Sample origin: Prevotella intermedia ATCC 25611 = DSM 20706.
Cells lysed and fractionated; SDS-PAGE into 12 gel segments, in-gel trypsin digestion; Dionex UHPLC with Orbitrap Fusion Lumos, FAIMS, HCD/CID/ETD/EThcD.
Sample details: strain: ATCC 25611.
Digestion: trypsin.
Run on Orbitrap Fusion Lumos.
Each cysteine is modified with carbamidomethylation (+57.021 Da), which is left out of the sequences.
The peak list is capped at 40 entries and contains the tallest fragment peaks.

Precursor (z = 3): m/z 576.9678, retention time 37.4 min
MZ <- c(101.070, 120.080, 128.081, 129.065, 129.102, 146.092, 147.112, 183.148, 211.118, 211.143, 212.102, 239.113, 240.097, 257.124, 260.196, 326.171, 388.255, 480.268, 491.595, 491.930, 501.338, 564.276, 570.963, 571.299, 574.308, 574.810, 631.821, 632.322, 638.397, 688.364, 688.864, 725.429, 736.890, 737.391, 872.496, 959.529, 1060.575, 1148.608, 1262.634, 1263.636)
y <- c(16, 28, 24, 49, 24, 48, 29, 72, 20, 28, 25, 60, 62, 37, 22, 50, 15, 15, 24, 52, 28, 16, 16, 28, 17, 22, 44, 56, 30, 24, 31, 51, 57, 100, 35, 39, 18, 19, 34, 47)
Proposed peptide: QQPLN[+0.9840]STSFSHLQLK (confidence 0.98)
Modifications: deamidation on N5 | Share of listed intensity explained: 83% | Bond coverage: 13 of 14 | Residues the ladder does not order: none
Fragment assignments: y_1 (147.11) | y_2 (260.20) | y_3 (388.26) | y_4 (501.34) | y_5 (638.40) | y_6 (725.43) | y_7 (872.50) | y_8 (959.53) | y_8 2+ (480.27) | y_9 (1060.58) | y_10 2+ (574.31) | y_11 (1262.63) | y_11 2+ (631.82) | y_12 2+ (688.36) | y_13 2+ (736.89) | y_13 3+ (491.60) | b_2 (257.12) | y_1-H2O (129.10) | b_2-H2O (239.11) | b_2-NH3 (240.10) | b_5-H2O (564.28) | a_1 (101.07) | precursor-H2O 3+ (570.96) | internal PL-CO (183.15) | internal PL (211.14) | internal PLN[+0.9840] (326.17) | F immonium (120.08) | precursor-H2O 3+ iso1 (571.30) | y_10 2+ iso1 (574.81) | y_11 2+ iso1 (632.32) | y_12 2+ iso1 (688.86) | y_13 2+ iso1 (737.39) | y_11 iso1 (1263.64)